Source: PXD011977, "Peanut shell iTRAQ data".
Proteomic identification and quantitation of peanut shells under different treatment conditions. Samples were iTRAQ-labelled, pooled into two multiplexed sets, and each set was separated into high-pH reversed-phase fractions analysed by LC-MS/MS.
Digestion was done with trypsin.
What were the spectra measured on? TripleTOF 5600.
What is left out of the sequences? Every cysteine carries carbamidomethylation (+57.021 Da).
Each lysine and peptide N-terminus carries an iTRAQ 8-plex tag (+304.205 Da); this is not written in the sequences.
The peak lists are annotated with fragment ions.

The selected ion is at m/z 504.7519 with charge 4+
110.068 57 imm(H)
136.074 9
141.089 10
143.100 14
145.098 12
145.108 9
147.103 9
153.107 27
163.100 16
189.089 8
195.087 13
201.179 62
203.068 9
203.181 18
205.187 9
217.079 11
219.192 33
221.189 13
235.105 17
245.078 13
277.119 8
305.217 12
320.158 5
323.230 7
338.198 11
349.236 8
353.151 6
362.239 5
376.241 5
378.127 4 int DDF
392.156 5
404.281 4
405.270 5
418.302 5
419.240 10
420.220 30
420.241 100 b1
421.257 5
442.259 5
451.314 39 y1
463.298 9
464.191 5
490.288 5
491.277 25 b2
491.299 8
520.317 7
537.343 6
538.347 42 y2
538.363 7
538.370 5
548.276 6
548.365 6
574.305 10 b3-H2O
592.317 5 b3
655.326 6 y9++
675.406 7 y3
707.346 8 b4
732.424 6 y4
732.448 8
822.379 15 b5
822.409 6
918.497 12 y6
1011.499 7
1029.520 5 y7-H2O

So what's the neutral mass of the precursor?
2014.978 Da [(m/z − 1.00728) × 4].

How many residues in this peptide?
The peptide is 13 residues long.

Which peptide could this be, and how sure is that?
1. DATDDFEDAGHSK 0.99

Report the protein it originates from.
Cytochrome b5 heme-binding domain-containing protein (Ahy_A05g024113, A0A445D573), residues 54 to 66 (not unique: other genes encoding it, 1).

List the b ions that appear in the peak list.
b1, b2, b3, b4 and b5.

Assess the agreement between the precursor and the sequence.
The calculated value is m/z 504.7496, and the resulting error is +4.5 ppm.

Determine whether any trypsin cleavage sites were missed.
No missed cleavages.